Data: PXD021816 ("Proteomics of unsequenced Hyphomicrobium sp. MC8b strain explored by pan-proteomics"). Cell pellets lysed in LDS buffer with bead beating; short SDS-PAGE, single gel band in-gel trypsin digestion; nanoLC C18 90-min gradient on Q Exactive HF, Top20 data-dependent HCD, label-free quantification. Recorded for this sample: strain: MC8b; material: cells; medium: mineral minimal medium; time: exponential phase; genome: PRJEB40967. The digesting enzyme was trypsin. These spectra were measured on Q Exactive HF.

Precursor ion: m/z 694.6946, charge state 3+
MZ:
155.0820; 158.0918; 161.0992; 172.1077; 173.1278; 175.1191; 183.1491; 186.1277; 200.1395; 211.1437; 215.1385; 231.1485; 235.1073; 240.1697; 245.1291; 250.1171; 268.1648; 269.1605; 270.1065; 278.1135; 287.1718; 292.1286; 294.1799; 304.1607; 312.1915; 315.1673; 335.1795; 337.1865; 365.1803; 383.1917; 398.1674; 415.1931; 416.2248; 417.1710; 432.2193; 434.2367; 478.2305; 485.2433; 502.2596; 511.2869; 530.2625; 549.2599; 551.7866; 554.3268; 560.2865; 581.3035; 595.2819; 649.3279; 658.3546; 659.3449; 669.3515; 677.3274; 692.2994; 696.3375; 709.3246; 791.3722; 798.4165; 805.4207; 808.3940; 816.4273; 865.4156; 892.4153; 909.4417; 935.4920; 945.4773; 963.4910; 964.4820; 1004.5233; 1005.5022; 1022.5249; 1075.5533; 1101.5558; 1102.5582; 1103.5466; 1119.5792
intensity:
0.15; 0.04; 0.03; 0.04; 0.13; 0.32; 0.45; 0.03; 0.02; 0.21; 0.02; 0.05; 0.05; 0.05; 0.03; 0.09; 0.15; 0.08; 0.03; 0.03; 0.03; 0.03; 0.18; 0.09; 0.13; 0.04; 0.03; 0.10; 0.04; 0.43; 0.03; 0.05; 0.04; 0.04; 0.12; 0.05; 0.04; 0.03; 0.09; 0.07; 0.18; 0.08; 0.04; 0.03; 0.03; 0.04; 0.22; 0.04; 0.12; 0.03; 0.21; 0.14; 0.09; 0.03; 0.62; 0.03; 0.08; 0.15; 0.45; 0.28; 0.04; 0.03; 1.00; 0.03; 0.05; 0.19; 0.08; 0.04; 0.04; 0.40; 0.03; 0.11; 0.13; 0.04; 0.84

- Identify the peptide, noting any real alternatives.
  - SAKPGIDFFPLTVNYQER, very high, 99%

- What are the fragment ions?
  y7 909.4417, y9 1119.5792, y5 709.3246, int(PL-CO) 183.1491, y6 808.3940, int(PGID) 383.1917, y8 1022.5249, y1 175.1191, b8 816.4273, y4 595.2819, int(PL) 211.1437, b7 669.3515, b9 963.4910, int(PLT-H2O) 294.1799, int(PGIDF) 530.2625, int(PGI) 268.1648, int(PG) 155.0820, int(PGIDFF) 677.3274, y9-NH3 1102.5582, int(PLT) 312.1915, y3 432.2193, y9-H2O 1101.5558, int(NY-CO) 250.1171, y5-NH3 692.2994, y2 304.1607, b3-H2O 269.1605, b8-H2O 798.4165, b9-H2O 945.4773, y3-NH3 415.1931, y1-NH3 158.0918, y8-NH3 1005.5022, y8-H2O 1004.5233, int(TVN) 315.1673, int(TVNY) 478.2305, b7^2 335.1795, b6 554.3268, y7-NH3 892.4153, int(YQ) 292.1286, int(FP) 245.1291, y6-NH3 791.3722, a9 935.4920, b3 287.1718, int(NY) 278.1135, y9^2 560.2865, int(LT) 215.1385, int(AK) 200.1395

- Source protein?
  Polyribonucleotide nucleotidyltransferase (pnp, A0A1I7NTK7, Hyphomicrobium facile), residues 49 to 66.

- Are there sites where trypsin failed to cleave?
  None present.

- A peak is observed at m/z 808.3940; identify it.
  For m/z 808.3940, the assignment is y6: the last 6 residues (VNYQER), charge 1+.

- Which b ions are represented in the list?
  b3, b6, b7, b8 and b9.